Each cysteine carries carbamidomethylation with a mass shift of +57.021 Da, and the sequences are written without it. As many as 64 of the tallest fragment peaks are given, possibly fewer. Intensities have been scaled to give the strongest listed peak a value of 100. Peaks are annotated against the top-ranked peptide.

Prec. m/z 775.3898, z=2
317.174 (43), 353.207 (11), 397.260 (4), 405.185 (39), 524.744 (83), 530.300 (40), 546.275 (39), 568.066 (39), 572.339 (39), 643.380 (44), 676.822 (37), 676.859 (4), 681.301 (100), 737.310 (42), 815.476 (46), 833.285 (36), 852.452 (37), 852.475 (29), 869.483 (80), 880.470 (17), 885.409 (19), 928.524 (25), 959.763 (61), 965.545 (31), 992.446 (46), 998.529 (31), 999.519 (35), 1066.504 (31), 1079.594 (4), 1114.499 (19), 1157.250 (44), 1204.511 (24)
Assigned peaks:
ion	m/z
y6	530.300
y7 +L	643.380
y9 +PE	869.483
y10 +E	998.529
b4	405.185
b6 +FE	681.301
y9-NH3	852.452
Rank 1: [-17.0265]-QVGHFEPELVAGRGA - 0.90
Chemical formula: C69H104N20O21
Calculated mass: 1548.7685 Da
Mass error: -2.2 ppm
Explained intensity: 32%
Bonds covered: 5 of 14
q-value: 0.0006
Measured neutral mass: 1548.765 Da
Residues whose order the peaks leave open: Q1-H4, P7-E8, V10-A15

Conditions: The sample analysed here came from Chlamydomonas reinhardtii. Experimental condition: material: purified mitochondria; extract: immunoprecipitation eluate. Protease used: trypsin. MS/MS acquired on Q Exactive.